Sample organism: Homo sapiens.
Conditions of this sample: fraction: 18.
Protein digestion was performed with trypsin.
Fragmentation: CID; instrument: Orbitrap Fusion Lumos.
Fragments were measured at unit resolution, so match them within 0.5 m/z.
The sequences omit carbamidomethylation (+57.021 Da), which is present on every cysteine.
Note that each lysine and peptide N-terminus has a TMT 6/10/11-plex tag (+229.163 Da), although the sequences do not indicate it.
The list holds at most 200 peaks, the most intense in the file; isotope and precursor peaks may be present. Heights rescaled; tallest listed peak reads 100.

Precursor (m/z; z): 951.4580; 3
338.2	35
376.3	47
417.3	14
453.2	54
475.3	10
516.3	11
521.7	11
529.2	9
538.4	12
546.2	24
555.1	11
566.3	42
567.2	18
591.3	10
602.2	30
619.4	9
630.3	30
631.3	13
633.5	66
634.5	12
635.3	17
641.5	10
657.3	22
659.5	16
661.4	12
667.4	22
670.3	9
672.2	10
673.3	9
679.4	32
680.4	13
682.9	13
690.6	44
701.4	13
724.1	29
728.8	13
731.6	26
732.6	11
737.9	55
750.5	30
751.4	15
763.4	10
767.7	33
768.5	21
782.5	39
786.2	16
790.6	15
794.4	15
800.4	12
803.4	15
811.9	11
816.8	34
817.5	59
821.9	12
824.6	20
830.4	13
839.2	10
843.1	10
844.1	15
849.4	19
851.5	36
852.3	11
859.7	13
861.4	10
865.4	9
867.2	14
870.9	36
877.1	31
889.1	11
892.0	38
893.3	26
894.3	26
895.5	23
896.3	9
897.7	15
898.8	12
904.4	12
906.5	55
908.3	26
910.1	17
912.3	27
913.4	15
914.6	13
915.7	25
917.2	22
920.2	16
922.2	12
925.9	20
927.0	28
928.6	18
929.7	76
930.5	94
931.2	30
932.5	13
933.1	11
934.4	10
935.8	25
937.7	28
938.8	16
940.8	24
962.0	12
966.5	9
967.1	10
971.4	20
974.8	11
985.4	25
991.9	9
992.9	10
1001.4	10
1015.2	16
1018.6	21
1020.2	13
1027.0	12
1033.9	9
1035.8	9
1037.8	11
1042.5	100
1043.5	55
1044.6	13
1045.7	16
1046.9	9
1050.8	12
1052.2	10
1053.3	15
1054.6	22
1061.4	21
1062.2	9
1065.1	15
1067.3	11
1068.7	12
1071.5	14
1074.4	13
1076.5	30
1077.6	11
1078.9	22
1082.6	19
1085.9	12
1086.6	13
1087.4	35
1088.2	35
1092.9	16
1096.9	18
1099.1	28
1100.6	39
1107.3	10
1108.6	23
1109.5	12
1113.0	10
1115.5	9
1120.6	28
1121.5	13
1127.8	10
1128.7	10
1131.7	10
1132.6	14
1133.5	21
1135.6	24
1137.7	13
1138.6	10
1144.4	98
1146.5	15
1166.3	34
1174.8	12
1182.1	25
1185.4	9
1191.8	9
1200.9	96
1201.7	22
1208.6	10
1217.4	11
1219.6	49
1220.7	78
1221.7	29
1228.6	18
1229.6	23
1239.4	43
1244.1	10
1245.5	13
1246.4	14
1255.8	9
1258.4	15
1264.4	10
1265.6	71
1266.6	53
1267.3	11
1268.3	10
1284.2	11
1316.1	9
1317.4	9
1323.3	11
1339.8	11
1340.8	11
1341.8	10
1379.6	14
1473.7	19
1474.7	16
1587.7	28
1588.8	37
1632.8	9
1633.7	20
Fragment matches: y(2) (338.2); y(3) (453.2); y(4) (566.3); y(5) (679.4); y(6) (750.5); y(7) (849.4); y(11) (1265.6); y(11)^2 (633.5); y(12) (1379.6); y(12)^2 (690.6); b(3) (635.3); b(4) (782.5); b(6) (1042.5); b(8) (1228.6); b(10) (1473.7); b(11) (1587.7); b(11)^2 (794.4); b(12)^2 (843.1); b(16)^2 (1052.2); b(17)^2 (1087.4); b(18)^2 (1144.4); b(19)^2 (1200.9); b(21)^2 (1339.8); b(7)-17 (1082.6); y(4) M+1 (567.2); y(5) M+1 (680.4); y(6) M+1 (751.4); b(6) M+1 (1043.5); y(11) M+1 (1266.6); b(10) M+1 (1474.7)
Interpretation: NYQFFIGENMNPDGM[Oxidation]VALLDYR
Probability: 99%
Formula: C125[13C]4H191N30[15N]O38S2 | Calculated mass: 2851.3512 Da | Precursor error: +0.3 ppm | Intensity explained: 25% | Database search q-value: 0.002 | Protein: Translationally-controlled tumor protein (TPT1, P13693) | Order taken from the database: N1-Q3, F5-I6, G7-E8, N9-M10, D13-M15